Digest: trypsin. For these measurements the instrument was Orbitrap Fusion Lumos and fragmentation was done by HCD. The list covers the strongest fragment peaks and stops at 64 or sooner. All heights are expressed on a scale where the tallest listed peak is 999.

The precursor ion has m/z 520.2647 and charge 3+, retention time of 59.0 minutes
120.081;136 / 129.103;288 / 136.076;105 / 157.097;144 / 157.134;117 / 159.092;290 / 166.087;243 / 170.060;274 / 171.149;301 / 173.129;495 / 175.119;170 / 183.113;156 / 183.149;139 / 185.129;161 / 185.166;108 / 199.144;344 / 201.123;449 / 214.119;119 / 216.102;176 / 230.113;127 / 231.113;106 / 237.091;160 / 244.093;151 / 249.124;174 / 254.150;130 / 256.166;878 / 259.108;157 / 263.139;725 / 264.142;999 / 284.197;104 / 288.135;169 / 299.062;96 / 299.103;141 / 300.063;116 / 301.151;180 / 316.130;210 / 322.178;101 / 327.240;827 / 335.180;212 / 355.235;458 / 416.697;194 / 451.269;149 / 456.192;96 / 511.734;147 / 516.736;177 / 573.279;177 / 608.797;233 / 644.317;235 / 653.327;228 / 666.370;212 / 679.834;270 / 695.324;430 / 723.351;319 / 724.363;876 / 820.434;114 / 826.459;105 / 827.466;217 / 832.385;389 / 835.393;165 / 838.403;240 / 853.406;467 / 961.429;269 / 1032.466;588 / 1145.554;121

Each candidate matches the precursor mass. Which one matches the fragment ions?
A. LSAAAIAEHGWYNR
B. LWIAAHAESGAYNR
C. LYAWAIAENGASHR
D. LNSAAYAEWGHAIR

A, i.e. LSAAAIAEHGWYNR.

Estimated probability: 99%
Peak labels: 136.076 immonium Y, 159.092 immonium W, 173.129 a2, 175.119 y1, 183.113 b2-H2O, 201.123 b2, 214.119 int(AAA), 230.113 int(SAA), 254.150 b3-H2O, 256.166 int(AAI), 301.151 int(SAAA), 416.697 y6(2+), 516.736 y8(2+), 573.279 y9(2+), 608.797 y10(2+), 644.317 y11(2+), 679.834 y12(2+), 695.324 y5, 723.351 y13(2+), 832.385 y6, 961.429 y7, 1032.466 y8, 1145.554 y9
Probably co-isolated: WEASDLYR, 2+, precursor 520.25. Ions: 316.130 b2, 451.269 y3, 653.327 y5, 724.363 y6, 853.406 y7